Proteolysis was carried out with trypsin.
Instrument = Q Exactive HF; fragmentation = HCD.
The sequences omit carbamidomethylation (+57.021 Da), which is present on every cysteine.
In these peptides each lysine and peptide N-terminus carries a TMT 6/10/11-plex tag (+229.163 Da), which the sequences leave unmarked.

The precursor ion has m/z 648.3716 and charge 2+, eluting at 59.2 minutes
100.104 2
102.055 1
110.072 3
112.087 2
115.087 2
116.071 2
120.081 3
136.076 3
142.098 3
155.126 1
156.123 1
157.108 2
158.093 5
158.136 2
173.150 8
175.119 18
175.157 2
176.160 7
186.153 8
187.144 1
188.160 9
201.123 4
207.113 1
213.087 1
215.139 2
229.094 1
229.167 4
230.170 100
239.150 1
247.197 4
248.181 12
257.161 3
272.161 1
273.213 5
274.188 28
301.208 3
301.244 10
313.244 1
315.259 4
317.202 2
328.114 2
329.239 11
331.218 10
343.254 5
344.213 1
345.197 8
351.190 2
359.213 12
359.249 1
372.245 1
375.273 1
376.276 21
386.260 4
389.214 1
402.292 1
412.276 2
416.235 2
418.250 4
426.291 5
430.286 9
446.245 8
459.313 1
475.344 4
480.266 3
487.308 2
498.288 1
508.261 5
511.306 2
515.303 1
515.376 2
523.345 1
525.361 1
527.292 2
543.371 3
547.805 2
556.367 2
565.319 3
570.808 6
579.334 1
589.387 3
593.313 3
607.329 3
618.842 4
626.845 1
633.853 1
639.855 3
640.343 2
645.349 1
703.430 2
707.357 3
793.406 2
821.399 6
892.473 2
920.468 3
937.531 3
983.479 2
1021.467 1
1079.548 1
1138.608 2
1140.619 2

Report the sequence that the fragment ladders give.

A neutral mass of 1294.729 Da follows from the precursor at m/z 648.3716 with charge 2+.

y series, reading in from the C-terminus, initial value water plus a proton (19.018):
y1 376.276: +357.258 = K(+229.16)
y2 475.344: +99.068 = V
y3 589.387: +114.043 = N
y4 703.430: +114.043 = N
y6 937.531: +234.101 = a mass that would fit A + Y, or F + S, or H + P
Between the last y ion and the whole peptide (MH+): 358.20 = E with the terminal +229.16

For the b series, read from the N-terminus and start from a proton (1.007):
b1 359.213: +358.206 = E with the terminal +229.16
b2 446.245: +87.032 = S
b3 593.313: +147.068 = F
b4 707.357: +114.044 = N
b5 821.399: +114.042 = N
b6 920.468: +99.069 = V
Spacing between the final b ion and MH+ minus water: 357.26 = K(+229.16)

The matched peptide is ESFNNVK, calculated mass 1294.729 Da.

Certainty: secure
Fragment assignments: 230.170 is whole tag | 376.276 is y1 | 359.213 is b1 | 331.218 is a1 | 446.245 is b2 | 821.399 is b5 | 418.250 is a2 | 475.344 is y2 | 565.319 is a3 | 707.357 is b4 | 937.531 is y6 | 589.387 is y3 | 120.081 is F immonium | 593.313 is b3 | 920.468 is b6 | 639.855 is p-NH3 2+ | 793.406 is a5 | 703.430 is y4 | 892.473 is a6 | 359.249 is y1-NH3 | 102.055 is E immonium